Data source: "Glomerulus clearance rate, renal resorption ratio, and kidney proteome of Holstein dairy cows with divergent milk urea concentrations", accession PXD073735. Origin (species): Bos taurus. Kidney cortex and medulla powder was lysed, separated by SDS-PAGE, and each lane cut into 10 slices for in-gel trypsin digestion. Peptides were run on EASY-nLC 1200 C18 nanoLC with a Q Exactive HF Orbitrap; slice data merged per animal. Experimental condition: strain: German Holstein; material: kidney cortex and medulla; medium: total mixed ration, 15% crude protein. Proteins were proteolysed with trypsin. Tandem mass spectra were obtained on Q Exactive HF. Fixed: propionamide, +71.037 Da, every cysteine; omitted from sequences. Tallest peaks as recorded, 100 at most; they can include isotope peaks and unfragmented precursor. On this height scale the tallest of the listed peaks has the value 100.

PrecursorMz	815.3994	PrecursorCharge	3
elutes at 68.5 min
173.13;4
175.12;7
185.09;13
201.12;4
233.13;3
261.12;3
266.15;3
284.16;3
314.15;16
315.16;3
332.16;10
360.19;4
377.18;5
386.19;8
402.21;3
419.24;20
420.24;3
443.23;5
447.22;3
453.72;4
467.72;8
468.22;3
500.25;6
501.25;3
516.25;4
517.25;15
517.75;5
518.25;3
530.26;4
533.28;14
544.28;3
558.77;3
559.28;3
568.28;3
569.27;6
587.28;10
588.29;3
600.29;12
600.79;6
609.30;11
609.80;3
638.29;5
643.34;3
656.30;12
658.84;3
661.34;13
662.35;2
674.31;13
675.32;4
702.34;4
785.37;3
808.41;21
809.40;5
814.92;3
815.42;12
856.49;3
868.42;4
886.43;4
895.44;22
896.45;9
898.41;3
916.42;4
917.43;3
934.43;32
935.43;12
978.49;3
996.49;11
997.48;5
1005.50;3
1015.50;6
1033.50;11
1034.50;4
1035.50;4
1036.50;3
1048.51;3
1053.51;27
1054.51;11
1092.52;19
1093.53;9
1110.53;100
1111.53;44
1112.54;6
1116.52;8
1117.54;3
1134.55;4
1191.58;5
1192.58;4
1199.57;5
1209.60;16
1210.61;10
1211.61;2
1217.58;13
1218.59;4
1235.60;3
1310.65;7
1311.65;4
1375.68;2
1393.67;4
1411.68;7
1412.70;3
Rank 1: PSFPASSPYVTTVGGTSFQNPFR
Confidence: high, 99%
Alternatives: none in contention
Modified residues: none; Chemical formula: C112H162N28O34; Theoretical neutral mass: 2443.1808 Da; Mass error: -1.8 ppm; Bond coverage: 18 of 22; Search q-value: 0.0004; Species: Bos taurus
Fragment ions: 173.13 [int. VT-CO] | 175.12 [y1] | 185.09 [b2] | 201.12 [int. VT] | 233.13 [int. PY-CO] | 261.12 [int. PY] | 314.15 [b3-H2O] | 315.16 [b3-H2O+i] | 332.16 [b3] | 360.19 [int. PYV] | 402.21 [y3-NH3] | 419.24 [y3] | 420.24 [y3+i] | 447.22 [int. SPYV] | 500.25 [b5] | 501.25 [b5+i] | 516.25 [y4-NH3] | 533.28 [y4] | 569.27 [b6-H2O] | 587.28 [b6] | 588.29 [b6+i] | 656.30 [b7-H2O] | 661.34 [y5] | 662.35 [y5+i] | 674.31 [b7] | 675.32 [b7+i] | 808.41 [y6] | 895.44 [y7] | 896.45 [y7+i] | 916.42 [b9-H2O] | 917.43 [b9-H2O+i] | 934.43 [b9] | 935.43 [b9+i] | 978.49 [y8-H2O] | 996.49 [y8] | 1015.50 [b10-H2O] | 1033.50 [b10] | 1034.50 [b10+i] | 1035.50 [y9-H2O] | 1036.50 [y9-H2O+i] | 1048.51 [y20-NH3^2] | 1053.51 [y9] | 1054.51 [y9+i] | 1092.52 [y10-H2O] | 1093.53 [y10-H2O+i] | 1110.53 [y10] | 1111.53 [y10+i] | 1112.54 [y10+2i] | 1134.55 [b11] | 1191.58 [y11-H2O] | 1192.58 [y11-H2O+i] | 1209.60 [y11] | 1210.61 [y11+i] | 1211.61 [y11+2i] | 1217.58 [b12-H2O] | 1218.59 [b12-H2O+i] | 1235.60 [b12] | 1310.65 [y12] | 1311.65 [y12+i]